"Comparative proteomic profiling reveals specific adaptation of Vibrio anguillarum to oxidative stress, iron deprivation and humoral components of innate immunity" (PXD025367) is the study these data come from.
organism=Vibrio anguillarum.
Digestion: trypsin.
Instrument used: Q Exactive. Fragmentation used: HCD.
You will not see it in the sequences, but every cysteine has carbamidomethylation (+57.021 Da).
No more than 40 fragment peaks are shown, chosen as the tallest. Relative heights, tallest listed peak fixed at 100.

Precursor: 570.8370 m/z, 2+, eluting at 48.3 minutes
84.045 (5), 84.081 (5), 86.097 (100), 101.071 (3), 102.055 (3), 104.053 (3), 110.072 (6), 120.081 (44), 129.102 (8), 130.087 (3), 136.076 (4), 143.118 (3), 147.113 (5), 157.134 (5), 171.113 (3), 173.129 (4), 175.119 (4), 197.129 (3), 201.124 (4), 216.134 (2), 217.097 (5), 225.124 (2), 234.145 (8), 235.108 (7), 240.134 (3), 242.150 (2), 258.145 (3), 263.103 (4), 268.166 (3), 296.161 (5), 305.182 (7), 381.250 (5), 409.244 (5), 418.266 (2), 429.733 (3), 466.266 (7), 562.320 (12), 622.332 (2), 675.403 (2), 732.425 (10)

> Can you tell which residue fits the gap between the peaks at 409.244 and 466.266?
Spacing 57.022 -> glycine (G), residue mass 57.021.

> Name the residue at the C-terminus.
Residue: lysine (K).

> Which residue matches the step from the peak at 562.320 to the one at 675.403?
Gap 113.083: leucine or isoleucine (L/I), residue mass 113.084.

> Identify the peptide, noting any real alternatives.
[Gln->pyro-Glu]-QLALGIGSLASK
Estimated confidence: 99%
Could also be: -

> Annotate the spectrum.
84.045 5 a1
84.081 5 Imm-K-NH3
86.097 100 Imm-L/I
101.071 3 Imm-Q
102.055 3 unassigned
104.053 3 unassigned
110.072 6 unassigned
120.081 44 unassigned
129.102 8 y1-H2O
130.087 3 y1-NH3
136.076 4 unassigned
143.118 3 int LG-CO
147.113 5 y1
157.134 5 unassigned
171.113 3 int LG
173.129 4 int SL-CO
175.119 4 unassigned
197.129 3 a2
201.124 4 int SL
216.134 2 y2-H2O
217.097 5 unassigned
225.124 2 b2
234.145 8 y2
235.108 7 unassigned
240.134 3 int IGS-H2O
242.150 2 int ALG
258.145 3 int IGS
263.103 4 unassigned
268.166 3 a3
296.161 5 b3
305.182 7 y3
381.250 5 a4
409.244 5 b4
418.266 2 y4
429.733 3 unassigned
466.266 7 b5
562.320 12 y6
622.332 2 unassigned
675.403 2 y7
732.425 10 y8

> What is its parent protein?
TonB-dependent receptor (EAY46_24070, A0ABR9ZC99), residues 154 to 165 (not unique: other genes encoding it, 1).

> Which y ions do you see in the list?
y1, y2, y3, y4, y6, y7 and y8.